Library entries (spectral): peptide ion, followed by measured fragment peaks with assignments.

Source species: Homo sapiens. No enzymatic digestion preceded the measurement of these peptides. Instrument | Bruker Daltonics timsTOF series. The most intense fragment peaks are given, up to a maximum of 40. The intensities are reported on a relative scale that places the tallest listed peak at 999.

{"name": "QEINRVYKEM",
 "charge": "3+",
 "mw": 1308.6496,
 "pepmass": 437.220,
 "mz_values": [325.126, 370.207, 406.176, 421.210, 431.215, 455.754, 470.240, 472.036, 475.721, 533.264, 550.305, 570.254, 577.323, 592.333, 618.373, 646.360, 661.366, 663.394, 696.376, 741.396, 746.400, 757.387, 774.454, 775.406, 802.373, 842.398, 885.481, 886.433, 903.493, 940.474, 1013.537, 1031.554, 1039.521, 1052.550, 1094.629, 1125.540, 1143.588, 1146.622, 1181.609, 1311.699],
 "intensity_values": [191, 486, 179, 185, 228, 181, 259, 191, 313, 291, 249, 192, 190, 234, 219, 509, 588, 603, 225, 185, 177, 203, 294, 451, 381, 505, 435, 236, 388, 804, 999, 411, 261, 739, 315, 261, 527, 230, 242, 620],
 "ion": ["", "", "", "internal-YKE", "prec-H2O(3+)", "", "y7(2+)", "", "", "", "", "y4", "", "", "", "", "", "", "", "", "", "", "", "", "", "", "b7-H2O", "b7-NH3", "b7", "", "b8-H2O", "b8", "", "y8", "", "", "b9-NH3", "", "y9", ""]}
Confidence: confident, 99%